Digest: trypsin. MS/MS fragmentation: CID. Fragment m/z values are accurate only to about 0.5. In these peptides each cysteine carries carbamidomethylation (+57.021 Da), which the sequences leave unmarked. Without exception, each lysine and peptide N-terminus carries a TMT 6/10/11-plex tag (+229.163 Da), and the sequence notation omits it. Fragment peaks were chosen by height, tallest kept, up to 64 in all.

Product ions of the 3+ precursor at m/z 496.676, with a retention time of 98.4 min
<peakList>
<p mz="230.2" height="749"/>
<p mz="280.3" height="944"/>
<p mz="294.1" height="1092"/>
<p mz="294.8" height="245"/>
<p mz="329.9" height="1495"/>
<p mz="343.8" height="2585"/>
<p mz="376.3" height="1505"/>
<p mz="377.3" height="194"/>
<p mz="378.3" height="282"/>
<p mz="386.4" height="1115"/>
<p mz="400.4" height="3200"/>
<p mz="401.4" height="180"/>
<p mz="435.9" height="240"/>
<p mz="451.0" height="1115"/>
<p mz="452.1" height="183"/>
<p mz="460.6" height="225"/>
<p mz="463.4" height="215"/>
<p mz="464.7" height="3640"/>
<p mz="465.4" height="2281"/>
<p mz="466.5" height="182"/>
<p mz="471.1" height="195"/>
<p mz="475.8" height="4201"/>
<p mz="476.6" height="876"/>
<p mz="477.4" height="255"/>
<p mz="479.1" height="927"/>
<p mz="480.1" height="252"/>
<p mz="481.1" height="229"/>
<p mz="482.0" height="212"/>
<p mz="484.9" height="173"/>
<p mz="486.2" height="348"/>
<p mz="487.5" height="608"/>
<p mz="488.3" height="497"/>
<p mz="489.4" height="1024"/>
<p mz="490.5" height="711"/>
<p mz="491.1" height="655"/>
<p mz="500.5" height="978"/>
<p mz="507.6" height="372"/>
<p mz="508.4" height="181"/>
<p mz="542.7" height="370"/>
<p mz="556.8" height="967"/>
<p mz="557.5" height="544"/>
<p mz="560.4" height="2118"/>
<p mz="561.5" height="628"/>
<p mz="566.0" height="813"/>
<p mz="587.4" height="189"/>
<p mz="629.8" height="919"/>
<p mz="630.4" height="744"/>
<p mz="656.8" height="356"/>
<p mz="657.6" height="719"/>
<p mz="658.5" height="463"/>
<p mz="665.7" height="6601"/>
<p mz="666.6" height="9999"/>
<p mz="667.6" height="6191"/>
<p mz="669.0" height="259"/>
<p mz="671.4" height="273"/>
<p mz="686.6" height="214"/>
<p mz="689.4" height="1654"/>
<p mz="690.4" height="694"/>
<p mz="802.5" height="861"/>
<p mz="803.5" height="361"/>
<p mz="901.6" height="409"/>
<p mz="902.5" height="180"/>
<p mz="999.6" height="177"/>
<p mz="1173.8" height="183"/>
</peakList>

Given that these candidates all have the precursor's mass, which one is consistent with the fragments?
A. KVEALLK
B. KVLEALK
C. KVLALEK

(B)
The b and y ion matches total 13 for A, 18 for B and 13 for C.

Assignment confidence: 0.99
Fragment ions:
464.7  b4++
400.4  b3++
343.8  b2++
560.4  y3
689.4  y4
376.3  y1
294.1  b1++
489.4  y2
500.5  b5++
556.8  b6++
802.5  y5
690.4  y4 iso1
561.5  y3 iso1
901.6  y6
803.5  y5 iso1
671.4  y4-H2O
686.6  b2
377.3  y1 iso1
587.4  b1
902.5  y6 iso1
999.6  b5